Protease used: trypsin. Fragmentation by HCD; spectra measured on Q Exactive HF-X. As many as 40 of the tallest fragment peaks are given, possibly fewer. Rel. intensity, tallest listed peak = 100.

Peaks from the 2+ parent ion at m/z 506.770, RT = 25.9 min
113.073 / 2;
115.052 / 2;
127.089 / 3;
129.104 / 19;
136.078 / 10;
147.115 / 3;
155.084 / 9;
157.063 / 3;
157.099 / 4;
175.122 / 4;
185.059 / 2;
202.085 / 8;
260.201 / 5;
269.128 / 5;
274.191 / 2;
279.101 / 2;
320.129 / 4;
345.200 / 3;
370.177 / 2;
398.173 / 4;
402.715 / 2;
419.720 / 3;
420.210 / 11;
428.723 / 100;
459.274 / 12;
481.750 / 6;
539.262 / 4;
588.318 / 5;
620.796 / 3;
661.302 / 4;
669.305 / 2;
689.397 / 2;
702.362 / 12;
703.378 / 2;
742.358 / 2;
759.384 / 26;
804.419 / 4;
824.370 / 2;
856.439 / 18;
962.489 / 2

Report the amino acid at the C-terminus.
R (arginine).

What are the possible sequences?
GVPGNEGQVR (very high, 99%)

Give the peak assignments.
PG-CO internal = 127.089; a2 = 129.104; PG internal = 155.084; b2 = 157.099; y1 = 175.122; PGN internal = 269.128; y2 = 274.191; PGNE internal = 398.173; y8-H2O 2+ = 419.720; y8-NH3 2+ = 420.210; y8 2+ = 428.723; y4 = 459.274; y5 = 588.318; y6 = 702.362; y7-NH3 = 742.358; y7 = 759.384; y8 = 856.439

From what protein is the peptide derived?
M42 family metallopeptidase (RAK27_07355, A0AAW9JV50, Carnobacterium maltaromaticum), residues 17 to 26.

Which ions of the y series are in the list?
y1, y2, y4, y5, y6, y7 and y8.